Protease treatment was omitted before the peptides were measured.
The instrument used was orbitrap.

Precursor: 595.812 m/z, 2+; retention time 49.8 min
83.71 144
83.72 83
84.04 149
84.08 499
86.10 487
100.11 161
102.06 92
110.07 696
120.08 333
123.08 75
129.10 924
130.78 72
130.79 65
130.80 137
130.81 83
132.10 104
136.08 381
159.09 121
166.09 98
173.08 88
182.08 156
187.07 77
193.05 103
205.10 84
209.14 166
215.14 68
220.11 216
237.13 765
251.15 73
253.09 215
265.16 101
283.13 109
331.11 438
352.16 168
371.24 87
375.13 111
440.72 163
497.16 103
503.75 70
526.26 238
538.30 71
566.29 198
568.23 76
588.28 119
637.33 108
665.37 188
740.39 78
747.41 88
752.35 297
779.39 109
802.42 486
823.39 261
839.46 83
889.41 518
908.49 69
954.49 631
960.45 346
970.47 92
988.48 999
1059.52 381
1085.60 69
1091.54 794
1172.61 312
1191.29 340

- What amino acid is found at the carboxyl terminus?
  Residue: leucine or isoleucine (L/I).

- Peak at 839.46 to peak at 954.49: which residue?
  Between the peaks lies a gap of 115.03, matching aspartate (D), for which the residue mass is 115.03.

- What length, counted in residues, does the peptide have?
  Residues: 11.

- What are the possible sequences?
  VHDVTLHADAI (secure, 99%)

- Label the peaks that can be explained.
  imm. L/I 86.10, imm. H 110.07, y(1)+ 132.10, internal-AD 187.07, a(2)+ 209.14, internal-TL 215.14, b(2)+ 237.13, internal-LH 251.15, internal-HD 253.09, b(3)+ 352.16, y(5)+ 526.26, b(6)+ 665.37, y(7)+ 740.39, b(7)+ 802.42, y(8)+ 839.46, y(9)+ 954.49, b(9)-H2O+ 970.47, b(9)+ 988.48, b(10)+ 1059.52, y(10)+ 1091.54

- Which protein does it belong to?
  Elongation factor 2 (EEF2, P13639), residues 704 to 714.

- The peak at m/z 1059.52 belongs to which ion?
  mz=1059.52; ion=b(10)+; description=the first 10 residues (VHDVTLHADA), charge 1+

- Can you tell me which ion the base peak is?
  At m/z 988.48 the ion is b(9)+, which denotes the first 9 residues (VHDVTLHAD), charge 1+.

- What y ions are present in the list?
  y1, y5, y7, y8, y9 and y10.